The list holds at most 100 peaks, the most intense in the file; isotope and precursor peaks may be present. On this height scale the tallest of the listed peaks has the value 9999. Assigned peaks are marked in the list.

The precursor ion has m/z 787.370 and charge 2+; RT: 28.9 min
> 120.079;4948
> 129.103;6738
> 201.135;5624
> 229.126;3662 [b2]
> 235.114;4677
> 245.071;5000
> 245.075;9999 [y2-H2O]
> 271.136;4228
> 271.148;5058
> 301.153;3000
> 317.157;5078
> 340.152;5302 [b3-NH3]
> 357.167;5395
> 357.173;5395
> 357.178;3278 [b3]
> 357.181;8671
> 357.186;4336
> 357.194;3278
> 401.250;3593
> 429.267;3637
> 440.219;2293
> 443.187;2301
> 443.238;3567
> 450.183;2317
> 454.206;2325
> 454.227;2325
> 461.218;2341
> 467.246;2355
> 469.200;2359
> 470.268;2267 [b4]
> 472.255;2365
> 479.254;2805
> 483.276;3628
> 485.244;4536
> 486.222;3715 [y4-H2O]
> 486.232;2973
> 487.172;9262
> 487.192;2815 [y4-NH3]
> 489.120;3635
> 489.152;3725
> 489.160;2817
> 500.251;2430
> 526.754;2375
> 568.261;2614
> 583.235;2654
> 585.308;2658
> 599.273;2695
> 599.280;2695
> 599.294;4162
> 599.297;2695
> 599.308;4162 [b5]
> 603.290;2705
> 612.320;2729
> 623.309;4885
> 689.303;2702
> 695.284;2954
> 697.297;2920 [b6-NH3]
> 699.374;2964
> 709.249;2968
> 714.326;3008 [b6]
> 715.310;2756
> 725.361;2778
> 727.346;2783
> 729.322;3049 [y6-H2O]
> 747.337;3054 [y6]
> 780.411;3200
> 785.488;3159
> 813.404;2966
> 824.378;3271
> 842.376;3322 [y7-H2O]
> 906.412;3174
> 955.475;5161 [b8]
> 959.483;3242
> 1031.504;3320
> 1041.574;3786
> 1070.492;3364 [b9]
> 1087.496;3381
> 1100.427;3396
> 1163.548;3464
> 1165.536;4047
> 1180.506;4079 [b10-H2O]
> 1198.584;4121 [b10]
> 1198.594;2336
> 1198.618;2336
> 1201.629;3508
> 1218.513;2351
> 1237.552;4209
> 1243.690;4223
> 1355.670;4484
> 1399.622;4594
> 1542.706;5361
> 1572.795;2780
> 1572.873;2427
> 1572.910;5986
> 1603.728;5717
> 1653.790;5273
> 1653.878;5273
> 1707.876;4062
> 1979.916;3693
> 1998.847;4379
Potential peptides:
- IDQIEDLQDQLED, 99%
PTMs: none
Monoisotopic mass: 1572.7155 Da
Matched intensity: 18%
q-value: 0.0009
Taxon: Homo sapiens
Observed mass: 1572.725 Da

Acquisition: The sample comes from Homo sapiens. The sample: run type: fraction series; strain: IHW09063; material: HLA-homozygous B lymphoblastoid cells; medium: RPMI with 15% fetal bovine serum and sodium pyruvate; extract: HLA-DQ-bound peptides (SPVL3 antibody affinity eluate); fraction: RP-HPLC fraction 23. The analysis was done without digesting the sample with a protease. Instrument for these spectra: TripleTOF 5600.